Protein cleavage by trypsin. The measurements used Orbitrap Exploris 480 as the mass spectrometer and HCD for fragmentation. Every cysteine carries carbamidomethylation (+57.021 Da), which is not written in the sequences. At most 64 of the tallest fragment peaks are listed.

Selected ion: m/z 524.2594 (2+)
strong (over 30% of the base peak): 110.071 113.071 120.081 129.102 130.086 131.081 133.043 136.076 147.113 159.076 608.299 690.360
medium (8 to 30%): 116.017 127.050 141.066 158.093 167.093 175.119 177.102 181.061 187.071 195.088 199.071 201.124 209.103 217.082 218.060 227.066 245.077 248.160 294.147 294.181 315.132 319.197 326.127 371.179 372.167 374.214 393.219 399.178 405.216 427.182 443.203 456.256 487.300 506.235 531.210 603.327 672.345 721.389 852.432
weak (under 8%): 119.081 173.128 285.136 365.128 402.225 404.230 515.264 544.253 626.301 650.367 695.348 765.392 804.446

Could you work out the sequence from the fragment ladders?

In neutral form, the 2+ precursor at m/z 524.2594 has a mass of 1046.504 Da.

In the y series, reading runs from the C-terminus and begins at water plus a proton (19.018):
y1 147.113: +128.095 = K
y2 248.160: +101.047 = T
y3 319.197: +71.037 = A
y4 456.256: +137.059 = H
y5 603.327: +147.071 = F
y6 690.360: +87.033 = S
What is left from the last y ion to MH+: 357.15 = an unresolved gap

From these steps alone: (357.15 Da)SFHATK.

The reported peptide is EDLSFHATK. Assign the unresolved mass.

- EDL: calculated 357.154, observed 357.15
Its calculated mass is 1046.503 Da, and the precursor gives 1046.504.

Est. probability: 99%
Ion assignments:
mz,ion
147.113,y1
248.160,y2
319.197,y3
456.256,y4
603.327,y5
690.360,y6
402.225,y7^2
245.077,b2
129.102,y1-H2O
130.086,y1-NH3
672.345,y6-H2O
393.219,y7-H2O^2
227.066,b2-H2O
427.182,b4-H2O
217.082,a2
372.167,int(SFH)
443.203,int(SFHA)
110.071,immonium H
120.081,immonium F